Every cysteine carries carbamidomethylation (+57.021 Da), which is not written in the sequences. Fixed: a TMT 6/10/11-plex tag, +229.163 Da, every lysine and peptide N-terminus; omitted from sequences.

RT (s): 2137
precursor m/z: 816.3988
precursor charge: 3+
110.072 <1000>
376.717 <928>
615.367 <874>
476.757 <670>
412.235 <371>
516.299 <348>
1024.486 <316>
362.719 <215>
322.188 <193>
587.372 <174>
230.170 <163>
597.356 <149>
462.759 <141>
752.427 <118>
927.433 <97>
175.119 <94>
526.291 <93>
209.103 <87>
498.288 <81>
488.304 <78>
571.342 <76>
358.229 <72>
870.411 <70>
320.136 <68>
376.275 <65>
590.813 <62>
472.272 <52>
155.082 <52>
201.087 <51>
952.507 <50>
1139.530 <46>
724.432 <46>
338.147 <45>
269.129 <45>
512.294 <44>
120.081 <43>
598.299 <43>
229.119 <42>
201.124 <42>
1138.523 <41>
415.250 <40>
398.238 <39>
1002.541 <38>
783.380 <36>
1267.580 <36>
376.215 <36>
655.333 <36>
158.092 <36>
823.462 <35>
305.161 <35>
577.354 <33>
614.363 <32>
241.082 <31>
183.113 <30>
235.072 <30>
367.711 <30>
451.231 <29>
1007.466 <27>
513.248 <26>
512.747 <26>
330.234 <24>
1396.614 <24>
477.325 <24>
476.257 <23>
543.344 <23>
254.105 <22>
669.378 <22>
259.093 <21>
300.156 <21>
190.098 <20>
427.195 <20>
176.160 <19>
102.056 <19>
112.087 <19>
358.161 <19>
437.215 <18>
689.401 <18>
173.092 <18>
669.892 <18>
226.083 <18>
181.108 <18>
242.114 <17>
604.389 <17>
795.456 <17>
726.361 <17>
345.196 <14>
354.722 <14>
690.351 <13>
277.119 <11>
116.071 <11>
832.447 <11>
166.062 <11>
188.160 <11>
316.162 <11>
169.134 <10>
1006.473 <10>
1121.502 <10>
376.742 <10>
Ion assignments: 175.119: y1 +R, 322.188: y2 +F, 451.231: y3 +E, 598.299: y4 +F, 726.361: y5 +Q, 783.380: y6 +G, 870.411: y7 +S, 927.433: y8 +G, 1024.486: y9 +P, 512.747: y9++, 1138.523: y10 +N, 1267.580: y11 +E, 1396.614: y12 +E, 358.229: b1 +Q, 415.250: b2 +G, 516.299: b3 +T, 615.367: b4 +V, 752.427: b5 +H, 376.717: b5++, 823.462: b6 +A, 412.235: b6++, 952.507: b7 +E, 476.757: b7++, 526.291: b8++ +V, 590.813: b9++ +E, 655.333: b10++ +E, 158.092: y1-NH3, 305.161: y2-NH3, 427.195: y7-NH3++, 1006.473: y9-H2O, 1007.466: y9-NH3, 1121.502: y10-NH3, 498.288: b3-H2O, 597.356: b4-H2O, 367.711: b5-H2O++, 330.234: a1, 488.304: a3, 587.372: a4, 724.432: a5, 155.082: internal PG, 173.092: internal AE-CO, 181.108: internal HA-CO, 183.113: internal TV-H2O, 201.087: internal AE, 201.124: internal TV, 209.103: internal HA, 229.119: internal EV, 241.082: internal EE-H2O, 242.114: internal PGS, 259.093: internal EE, 277.119: internal FE, 300.156: internal AEV, 320.136: internal HAE-H2O, 338.147: internal HAE, 358.161: internal EVE, 437.215: internal VHAE, 102.056: Imm-E, 110.072: Imm-H, 112.087: Imm-R-NH3, 120.081: Imm-F, 230.170: intact tag, 513.248: y9++ isotope, 1139.530: y10 isotope
What it could be: {"QGTVHAEVEENPGSGQFEFR": "99%"}
Modified residues: only the fixed ones; Species: Mus musculus; Measured neutral mass: 2446.175 Da; Order taken from the database: none

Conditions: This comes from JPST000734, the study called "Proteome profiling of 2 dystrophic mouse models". The sample comes from Mus musculus. Peptides were generated by digestion with trypsin. Fragmentation by HCD; spectra measured on Q Exactive.